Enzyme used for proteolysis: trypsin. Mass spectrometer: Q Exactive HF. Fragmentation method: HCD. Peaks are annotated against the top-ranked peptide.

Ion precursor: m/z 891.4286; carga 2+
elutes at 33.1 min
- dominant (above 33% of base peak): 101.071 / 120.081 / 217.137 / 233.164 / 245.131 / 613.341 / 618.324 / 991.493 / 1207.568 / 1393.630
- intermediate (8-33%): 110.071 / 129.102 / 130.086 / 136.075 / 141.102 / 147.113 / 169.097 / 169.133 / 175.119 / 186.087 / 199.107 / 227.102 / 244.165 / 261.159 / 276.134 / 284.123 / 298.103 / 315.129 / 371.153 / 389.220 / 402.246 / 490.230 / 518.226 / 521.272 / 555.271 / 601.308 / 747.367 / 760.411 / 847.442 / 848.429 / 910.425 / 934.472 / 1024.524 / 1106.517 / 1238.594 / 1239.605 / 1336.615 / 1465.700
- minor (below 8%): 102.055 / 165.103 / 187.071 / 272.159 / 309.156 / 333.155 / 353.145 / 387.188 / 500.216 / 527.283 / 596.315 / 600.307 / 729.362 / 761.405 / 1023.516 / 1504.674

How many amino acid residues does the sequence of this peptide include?
17 residues long.

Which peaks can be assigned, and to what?
| m/z | ion |
|---|---|
| 101.071 | imm Q |
| 102.055 | imm E |
| 120.081 | imm F |
| 175.119 | y1 |
| 186.087 | internal QG |
| 187.071 | internal GE |
| 233.164 | a2 |
| 261.159 | b2 |
| 276.134 | internal FQ |
| 315.129 | internal QGE |
| 333.155 | internal FQG |
| 389.220 | b3 |
| 402.246 | y4 |
| 596.315 | y6-NH3 |
| 613.341 | y6 |
| 760.411 | y7 |
| 847.442 | y8 |
| 934.472 | y9 |
| 991.493 | y10 |
| 1106.517 | y11 |
| 1207.568 | y12 |
| 1336.615 | y13 |
| 1393.630 | y14 |
| 1504.674 | y15-NH3 |

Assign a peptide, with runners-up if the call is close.
LFQGETDGSSFPNGGLR
Probability: 99%

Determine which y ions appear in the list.
y1, y4, y6, y7, y8, y9, y10, y11, y12, y13 and y14.